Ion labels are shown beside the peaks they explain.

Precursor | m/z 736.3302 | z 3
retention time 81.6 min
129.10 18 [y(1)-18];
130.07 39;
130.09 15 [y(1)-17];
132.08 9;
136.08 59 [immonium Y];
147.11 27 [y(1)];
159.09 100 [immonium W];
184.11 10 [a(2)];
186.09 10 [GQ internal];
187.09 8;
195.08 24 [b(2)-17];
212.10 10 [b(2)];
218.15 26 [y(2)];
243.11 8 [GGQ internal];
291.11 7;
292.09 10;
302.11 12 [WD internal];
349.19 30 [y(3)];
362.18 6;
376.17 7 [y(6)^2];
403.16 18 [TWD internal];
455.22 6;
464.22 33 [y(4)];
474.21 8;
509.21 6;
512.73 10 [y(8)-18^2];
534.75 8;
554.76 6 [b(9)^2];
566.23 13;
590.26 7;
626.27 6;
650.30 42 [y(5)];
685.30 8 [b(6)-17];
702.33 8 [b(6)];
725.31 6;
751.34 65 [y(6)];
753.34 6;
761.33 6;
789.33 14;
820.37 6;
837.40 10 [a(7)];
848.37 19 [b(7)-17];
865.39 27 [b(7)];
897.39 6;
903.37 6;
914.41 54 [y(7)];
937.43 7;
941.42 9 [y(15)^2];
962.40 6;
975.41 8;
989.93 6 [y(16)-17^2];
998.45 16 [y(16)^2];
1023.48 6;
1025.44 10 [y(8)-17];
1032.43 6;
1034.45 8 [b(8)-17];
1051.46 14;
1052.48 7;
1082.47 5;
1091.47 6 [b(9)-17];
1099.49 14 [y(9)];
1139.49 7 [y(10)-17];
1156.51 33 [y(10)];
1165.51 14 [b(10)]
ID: NPNGRYYWGGQYTWDMAK
Match confidence: 99%
Modifications: none; Monoisotopic mass: 2205.9691 Da; Mass error: -0.1 ppm; Share of listed intensity explained: 76%; Bond coverage: 14 of 17; Organism: Homo sapiens; Neutral mass: 2205.969 Da; Specificity: one end was not made by the enzyme; Stretches of unproven order: N1-P2, G4-Y6

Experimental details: The sample comes from Homo sapiens. Recorded for this sample: material: L-PRF conditioned medium; extract: conditioned medium, 3 kDa ultrafiltration. Protease used: trypsin. MS2 spectra: HCD, acquired on LTQ Orbitrap Elite.